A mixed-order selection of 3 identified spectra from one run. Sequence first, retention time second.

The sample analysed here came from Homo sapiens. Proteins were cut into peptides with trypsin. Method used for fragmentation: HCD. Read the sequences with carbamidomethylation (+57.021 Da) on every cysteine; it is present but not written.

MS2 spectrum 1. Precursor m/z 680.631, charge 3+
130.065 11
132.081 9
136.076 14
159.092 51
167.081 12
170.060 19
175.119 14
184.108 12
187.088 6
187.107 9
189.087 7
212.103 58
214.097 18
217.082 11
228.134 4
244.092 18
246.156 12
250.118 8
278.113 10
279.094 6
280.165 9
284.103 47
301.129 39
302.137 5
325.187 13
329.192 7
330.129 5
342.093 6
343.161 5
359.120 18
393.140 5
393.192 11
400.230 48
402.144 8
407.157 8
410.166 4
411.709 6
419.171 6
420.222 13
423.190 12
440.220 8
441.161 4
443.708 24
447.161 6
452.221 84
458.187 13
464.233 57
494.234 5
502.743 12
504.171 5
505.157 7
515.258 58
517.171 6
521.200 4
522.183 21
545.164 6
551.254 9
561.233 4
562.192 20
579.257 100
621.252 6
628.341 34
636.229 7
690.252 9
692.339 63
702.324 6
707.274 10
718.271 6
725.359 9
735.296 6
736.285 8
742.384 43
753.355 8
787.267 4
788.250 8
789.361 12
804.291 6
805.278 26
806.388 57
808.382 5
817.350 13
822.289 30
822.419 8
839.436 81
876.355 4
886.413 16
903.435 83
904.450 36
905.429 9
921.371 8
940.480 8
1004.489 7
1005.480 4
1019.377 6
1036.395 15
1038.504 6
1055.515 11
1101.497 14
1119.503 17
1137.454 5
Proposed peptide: WNYDQDVDTPNLDAM(+15.99)AR - 99%
Annotation:
m/z 136.076: immonium Y
m/z 159.092: immonium W
m/z 175.119: y1
m/z 184.108: int(PN-CO)
m/z 189.087: int(DT-CO)
m/z 212.103: int(PN)
m/z 217.082: int(DT)
m/z 228.134: int(NL)
m/z 244.092: int(DQ)
m/z 246.156: y2
m/z 250.118: int(NY-CO)
m/z 278.113: int(NY)
m/z 284.103: b2-NH3
m/z 301.129: b2
m/z 325.187: int(PNL)
m/z 329.192: y3-CH4SO
m/z 330.129: int(DVD)
m/z 343.161: int(QDV)
m/z 359.120: int(DQD)
m/z 393.140: int(NYD)
m/z 393.192: y3
m/z 400.230: y4-CH4SO
m/z 407.157: int(YDQ)
m/z 420.222: y8-CH4SO^2
m/z 443.708: y8-NH3^2
m/z 447.161: b3-NH3
m/z 452.221: y8^2
m/z 458.187: int(DQDV)
m/z 464.233: y4
m/z 494.234: y9-NH3^2
m/z 502.743: y9^2
m/z 515.258: y5-CH4SO
m/z 521.200: int(NYDQ)
m/z 522.183: int(YDQD)
m/z 551.254: y10-H2O^2
m/z 562.192: b4-NH3
m/z 579.257: y5
m/z 628.341: y6-CH4SO
m/z 690.252: b5-NH3
m/z 692.339: y6
m/z 707.274: b5
m/z 742.384: y7-CH4SO
m/z 789.361: y7-NH3
m/z 804.291: b6-H2O
m/z 805.278: b6-NH3
m/z 806.388: y7
m/z 839.436: y8-CH4SO
m/z 886.413: y8-NH3
m/z 903.435: y8
m/z 921.371: b7
m/z 940.480: y9-CH4SO
m/z 1004.489: y9
m/z 1019.377: b8-NH3
m/z 1036.395: b8
m/z 1055.515: y10-CH4SO
m/z 1101.497: y10-H2O
m/z 1119.503: y10
m/z 1137.454: b9
Eluted at 40.8 min

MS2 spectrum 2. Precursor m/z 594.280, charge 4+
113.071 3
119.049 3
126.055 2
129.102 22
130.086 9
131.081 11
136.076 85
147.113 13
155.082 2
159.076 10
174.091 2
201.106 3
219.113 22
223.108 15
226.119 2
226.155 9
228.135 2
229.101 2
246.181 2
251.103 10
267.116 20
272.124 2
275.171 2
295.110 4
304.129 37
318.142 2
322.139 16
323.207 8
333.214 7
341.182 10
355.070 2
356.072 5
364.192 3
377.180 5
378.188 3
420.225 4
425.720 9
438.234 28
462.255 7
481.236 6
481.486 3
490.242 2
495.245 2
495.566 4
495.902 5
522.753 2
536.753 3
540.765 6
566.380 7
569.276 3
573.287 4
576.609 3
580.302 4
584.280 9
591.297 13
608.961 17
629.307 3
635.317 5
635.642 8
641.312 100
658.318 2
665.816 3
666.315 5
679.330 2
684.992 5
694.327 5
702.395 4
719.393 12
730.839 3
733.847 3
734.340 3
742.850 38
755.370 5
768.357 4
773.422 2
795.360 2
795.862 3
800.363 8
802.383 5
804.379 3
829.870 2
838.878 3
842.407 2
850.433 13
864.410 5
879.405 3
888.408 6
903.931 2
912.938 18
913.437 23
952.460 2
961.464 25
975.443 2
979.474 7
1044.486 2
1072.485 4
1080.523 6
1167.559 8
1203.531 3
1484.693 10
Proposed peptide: ASYMPPKDPGYSTEMKEESVK - 99%
Annotation:
m/z 129.102: y1-H2O
m/z 130.086: y1-NH3
m/z 131.081: a2
m/z 136.076: immonium Y
m/z 147.113: y1
m/z 155.082: int(PG)
m/z 159.076: b2
m/z 201.106: int(MP-CO)
m/z 223.108: int(SY-CO)
m/z 226.155: int(PK)
m/z 229.101: int(MP)
m/z 246.181: y2
m/z 251.103: int(SY)
m/z 267.116: int(YM-CO)
m/z 295.110: int(YM)
m/z 304.129: b3-H2O
m/z 318.142: int(PGY)
m/z 322.139: b3
m/z 323.207: int(PPK)
m/z 333.214: y3
m/z 341.182: int(PKD)
m/z 425.720: y7^2
m/z 438.234: int(PPKD)
m/z 462.255: y4
m/z 481.236: y8-H2O^2
m/z 490.242: y8^2
m/z 495.566: y13^3
m/z 495.902: y13^3+i
m/z 540.765: y9^2
m/z 573.287: y5-H2O
m/z 576.609: y15^3
m/z 584.280: y10^2
m/z 591.297: y5
m/z 608.961: y16^3
m/z 641.312: y17^3
m/z 658.318: int(PKDPGY)
m/z 665.816: y11^2
m/z 666.315: y11^2+i
m/z 684.992: y18^3
m/z 694.327: y12^2
m/z 719.393: y6
m/z 733.847: y13-H2O^2
m/z 734.340: y13-NH3^2
m/z 742.850: y13^2
m/z 768.357: y20^3
m/z 800.363: y14^2
m/z 850.433: y7
m/z 864.410: y15^2
m/z 903.931: y16-H2O^2
m/z 912.938: y16^2
m/z 913.437: y16^2+i
m/z 952.460: y17-H2O^2
m/z 961.464: y17^2
m/z 979.474: y8
m/z 1044.486: b10
m/z 1080.523: y9
m/z 1167.559: y10
m/z 1484.693: y13
Eluted at 34.4 min

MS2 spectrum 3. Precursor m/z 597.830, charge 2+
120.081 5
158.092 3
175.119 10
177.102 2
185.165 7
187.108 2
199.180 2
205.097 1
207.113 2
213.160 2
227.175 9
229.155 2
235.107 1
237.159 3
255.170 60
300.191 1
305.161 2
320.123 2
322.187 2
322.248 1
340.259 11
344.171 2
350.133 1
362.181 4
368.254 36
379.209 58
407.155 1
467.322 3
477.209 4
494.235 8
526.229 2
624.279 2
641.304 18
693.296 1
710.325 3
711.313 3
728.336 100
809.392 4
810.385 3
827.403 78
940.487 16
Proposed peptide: (+42.01)-VLLVSFDGFR - 99%
Annotation:
m/z 120.081: immonium F
m/z 158.092: y1-NH3
m/z 175.119: y1
m/z 177.102: int(GF-CO)
m/z 185.165: int(LV-CO)
m/z 187.108: int(VS)
m/z 205.097: int(GF)
m/z 207.113: int(SF-CO)
m/z 213.160: int(LV)
m/z 227.175: a2
m/z 235.107: int(SF)
m/z 237.159: b2-H2O
m/z 255.170: b2
m/z 300.191: int(LVS)
m/z 305.161: y2-NH3
m/z 320.123: int(FDG)
m/z 322.187: y2
m/z 340.259: a3
m/z 350.133: int(SFD)
m/z 362.181: y3-NH3
m/z 368.254: b3
m/z 379.209: y3
m/z 407.155: int(SFDG)
m/z 467.322: b4
m/z 477.209: y4-NH3
m/z 494.235: y4
m/z 624.279: y5-NH3
m/z 641.304: y5
m/z 710.325: y6-H2O
m/z 711.313: y6-NH3
m/z 728.336: y6
m/z 809.392: y7-H2O
m/z 810.385: y7-NH3
m/z 827.403: y7
m/z 940.487: y8
Eluted at 61.3 min